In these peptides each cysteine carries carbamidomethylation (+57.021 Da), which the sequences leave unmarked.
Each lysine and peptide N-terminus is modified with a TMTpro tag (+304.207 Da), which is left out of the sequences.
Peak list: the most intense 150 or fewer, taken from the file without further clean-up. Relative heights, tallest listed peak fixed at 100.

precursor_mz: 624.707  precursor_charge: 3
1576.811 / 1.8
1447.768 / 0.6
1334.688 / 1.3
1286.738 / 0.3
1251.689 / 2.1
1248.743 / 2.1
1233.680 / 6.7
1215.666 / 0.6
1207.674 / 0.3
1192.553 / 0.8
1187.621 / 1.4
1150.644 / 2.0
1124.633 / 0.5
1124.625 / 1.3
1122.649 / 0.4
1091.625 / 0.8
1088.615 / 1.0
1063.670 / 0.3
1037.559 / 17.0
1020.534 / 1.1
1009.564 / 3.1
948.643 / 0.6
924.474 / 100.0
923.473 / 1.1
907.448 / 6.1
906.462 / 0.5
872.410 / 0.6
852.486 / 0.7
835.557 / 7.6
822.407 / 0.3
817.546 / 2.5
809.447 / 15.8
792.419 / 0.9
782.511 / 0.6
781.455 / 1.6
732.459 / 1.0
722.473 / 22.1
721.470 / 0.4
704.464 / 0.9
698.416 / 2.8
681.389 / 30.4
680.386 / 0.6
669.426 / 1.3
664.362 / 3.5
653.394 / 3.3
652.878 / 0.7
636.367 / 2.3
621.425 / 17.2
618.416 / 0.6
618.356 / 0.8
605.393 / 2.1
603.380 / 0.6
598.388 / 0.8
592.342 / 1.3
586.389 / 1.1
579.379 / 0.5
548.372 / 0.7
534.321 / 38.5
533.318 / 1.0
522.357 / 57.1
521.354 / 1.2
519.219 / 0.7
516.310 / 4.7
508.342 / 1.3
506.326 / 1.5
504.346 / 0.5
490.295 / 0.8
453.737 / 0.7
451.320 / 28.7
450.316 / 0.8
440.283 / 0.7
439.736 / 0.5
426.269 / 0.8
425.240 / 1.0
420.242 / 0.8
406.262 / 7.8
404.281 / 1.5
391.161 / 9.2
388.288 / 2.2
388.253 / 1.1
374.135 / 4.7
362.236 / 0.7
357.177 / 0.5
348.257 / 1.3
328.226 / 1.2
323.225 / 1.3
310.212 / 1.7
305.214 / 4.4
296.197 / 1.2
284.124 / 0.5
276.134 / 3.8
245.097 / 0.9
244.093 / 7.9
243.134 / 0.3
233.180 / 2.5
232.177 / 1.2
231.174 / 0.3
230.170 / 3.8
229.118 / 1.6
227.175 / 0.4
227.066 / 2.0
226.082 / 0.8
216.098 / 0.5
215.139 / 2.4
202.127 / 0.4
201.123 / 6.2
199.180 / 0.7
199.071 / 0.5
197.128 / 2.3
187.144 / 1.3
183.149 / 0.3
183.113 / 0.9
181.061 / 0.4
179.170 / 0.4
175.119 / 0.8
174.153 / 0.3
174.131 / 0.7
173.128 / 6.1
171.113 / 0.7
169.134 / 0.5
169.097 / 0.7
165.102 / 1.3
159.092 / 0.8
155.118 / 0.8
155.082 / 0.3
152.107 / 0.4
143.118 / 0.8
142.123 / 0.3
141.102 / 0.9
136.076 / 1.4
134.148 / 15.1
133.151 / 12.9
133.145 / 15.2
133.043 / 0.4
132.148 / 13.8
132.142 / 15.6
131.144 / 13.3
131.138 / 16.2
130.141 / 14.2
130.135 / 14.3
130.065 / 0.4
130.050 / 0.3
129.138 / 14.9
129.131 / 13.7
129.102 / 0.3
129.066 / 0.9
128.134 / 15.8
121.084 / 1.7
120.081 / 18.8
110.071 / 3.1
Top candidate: TQFQDILTVAK 99%
Molecular formula: C73[13C]14H144N16[15N]4O24
Matched intensity: 88%
Backbone bonds with an ion: 10 of 10
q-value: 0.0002
Species: Rattus norvegicus
Order not shown by the fragments: none
Fragment ions: y1+ 451.320; y2+ 522.357; y3+ 621.425; y4+ 722.473; y5+ 835.557; y6+ 948.643; y7+ 1063.670; b1+ 406.262; b2+ 534.321; b3+ 681.389; b4+ 809.447; b5+ 924.474; b6+ 1037.559; b7+ 1150.644; b8+ 1251.689; y2-H2O+ 504.346; y4-H2O+ 704.464; y5-H2O+ 817.546; b2-H2O+ 516.310; b3-NH3+ 664.362; b4-NH3+ 792.419; b5-H2O+ 906.462; b5-NH3+ 907.448; b6-NH3+ 1020.534; b8-H2O+ 1233.680; a2+ 506.326; a3+ 653.394; a4+ 781.455; a6+ 1009.564; a7+ 1122.649; int(VA-CO) 143.118; int(VA) 171.113; int(TV-CO) 173.128; int(TV-H2O) 183.113; int(LT-CO) 187.144; int(LT-H2O) 197.128; int(IL-CO) 199.180; int(TV) 201.123; int(LT) 215.139; int(QD-CO) 216.098; int(IL) 227.175; int(DI) 229.118; int(QD) 244.093; int(QF) 276.134; int(ILT-H2O) 310.212; int(ILT) 328.226; int(QDI) 357.177; int(FQD) 391.161; int(QFQD) 519.219; imm F 120.081; cleaved tag 305.214; reporter 128.134; reporter 129.131; reporter 129.138; reporter 130.135; reporter 130.141; reporter 131.138; reporter 131.144; reporter 132.142; reporter 132.148; reporter 133.145; reporter 133.151; reporter 134.148; imm F isotope 121.084; int(TV-CO) isotope 174.131; int(TV) isotope 202.127; int(QD) isotope 245.097

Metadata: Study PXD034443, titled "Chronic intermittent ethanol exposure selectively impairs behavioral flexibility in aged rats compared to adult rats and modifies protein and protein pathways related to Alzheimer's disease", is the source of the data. Biological source: Rattus norvegicus. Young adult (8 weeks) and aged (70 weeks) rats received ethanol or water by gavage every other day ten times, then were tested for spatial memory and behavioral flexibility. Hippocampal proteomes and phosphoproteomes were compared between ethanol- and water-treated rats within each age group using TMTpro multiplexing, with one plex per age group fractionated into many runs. Experimental condition: material: hippocampus; time: aged (70 weeks old at start); tmt mix: ethanol gavage and water gavage rats; fraction: 12. The proteins were cleaved with trypsin. Spectra from Q Exactive HF.